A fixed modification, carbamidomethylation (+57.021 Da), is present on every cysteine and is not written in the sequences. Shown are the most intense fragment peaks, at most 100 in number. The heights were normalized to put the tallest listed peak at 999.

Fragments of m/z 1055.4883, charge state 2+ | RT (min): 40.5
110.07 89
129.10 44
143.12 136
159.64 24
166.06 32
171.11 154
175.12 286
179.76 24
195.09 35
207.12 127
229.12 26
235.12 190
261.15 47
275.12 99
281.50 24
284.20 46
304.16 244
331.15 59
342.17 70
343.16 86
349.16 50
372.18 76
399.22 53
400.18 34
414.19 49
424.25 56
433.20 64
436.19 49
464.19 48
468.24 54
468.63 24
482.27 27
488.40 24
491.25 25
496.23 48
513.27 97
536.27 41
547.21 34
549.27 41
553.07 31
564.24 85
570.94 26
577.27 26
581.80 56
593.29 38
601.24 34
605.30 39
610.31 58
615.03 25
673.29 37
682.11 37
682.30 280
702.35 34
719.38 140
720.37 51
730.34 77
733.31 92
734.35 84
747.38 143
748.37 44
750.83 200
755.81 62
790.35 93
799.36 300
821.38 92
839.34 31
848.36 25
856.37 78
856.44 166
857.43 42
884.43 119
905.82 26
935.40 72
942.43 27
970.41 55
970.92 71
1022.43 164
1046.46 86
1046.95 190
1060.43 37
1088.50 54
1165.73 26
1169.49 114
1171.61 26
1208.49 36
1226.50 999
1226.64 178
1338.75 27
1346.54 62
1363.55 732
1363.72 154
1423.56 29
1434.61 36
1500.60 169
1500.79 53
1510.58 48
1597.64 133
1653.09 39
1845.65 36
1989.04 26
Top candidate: AVLDNPHHGFSNSGIMEER [high]
Mods: none
Precursor error: -3.7 ppm
Intensity explained: 36%
Bonds covered: 13 of 18
From protein: Torsin-2A (TOR2A, Q5JU69)
Order taken from the database: A1-V2, G9-N12, G14-I15
What each peak is: 110.07 imm(H), 143.12 a(2), 171.11 b(2), 175.12 y(1), 284.20 b(3), 304.16 y(2), 343.16 int LDN, 349.16 int NPH, 372.18 int PHH, 399.22 b(4), 433.20 y(3), 464.19 int DNPH, 496.23 b(5)-NH3, 513.27 b(5), 564.24 y(4), 593.29 b(6)-NH3, 610.31 b(6), 673.29 y(12)-H2O^2, 682.30 y(12)^2, 719.38 a(7), 734.35 y(6), 747.38 b(7), 750.83 y(13)^2, 790.35 y(14)-H2O^2, 799.36 y(14)^2, 821.38 y(7), 856.44 a(8), 884.43 b(8)

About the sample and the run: This sample is of Homo sapiens origin. Sample details: clinical group: histologically normal; time: adult; material: CD8+ T cells; extract: basic reversed-phase peptide fractionation; method: basic reversed-phase fractionation, LTQ Orbitrap Elite; fraction: 08. The sample was digested using trypsin. The experiment used HCD for fragmentation.